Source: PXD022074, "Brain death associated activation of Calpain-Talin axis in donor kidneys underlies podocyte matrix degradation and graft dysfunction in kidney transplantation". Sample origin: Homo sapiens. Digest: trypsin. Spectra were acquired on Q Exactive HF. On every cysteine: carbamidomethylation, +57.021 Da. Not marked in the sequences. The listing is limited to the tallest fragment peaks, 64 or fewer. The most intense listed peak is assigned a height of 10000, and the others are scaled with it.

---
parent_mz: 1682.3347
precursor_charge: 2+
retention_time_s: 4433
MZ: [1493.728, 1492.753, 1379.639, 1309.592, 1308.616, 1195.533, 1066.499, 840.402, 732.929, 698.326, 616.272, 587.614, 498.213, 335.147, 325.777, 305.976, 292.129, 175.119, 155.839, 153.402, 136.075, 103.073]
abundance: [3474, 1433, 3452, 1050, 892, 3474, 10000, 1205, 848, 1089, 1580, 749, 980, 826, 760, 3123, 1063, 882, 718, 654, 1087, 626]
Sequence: QAAYQAGLASPENSEQLIIALEPEAASIYCR (high)
Modifications: only the fixed ones | Protein match: Heat shock 70 kDa protein 12A (HSPA12A, O43301) | Protein positions: 217-247 | Taxon: Homo sapiens | Residues the ladder does not order: Q1-I18, P23-E24, S27-I28
Fragment assignments:
ion	m/z
imm Y	136.075
y1	175.119
int YQ	292.129
y2	335.147
y3	498.213
b6-NH3	616.272
y5	698.326
y7	840.402
y9	1066.499
y10	1195.533
y11	1308.616
y12	1379.639
y13	1492.753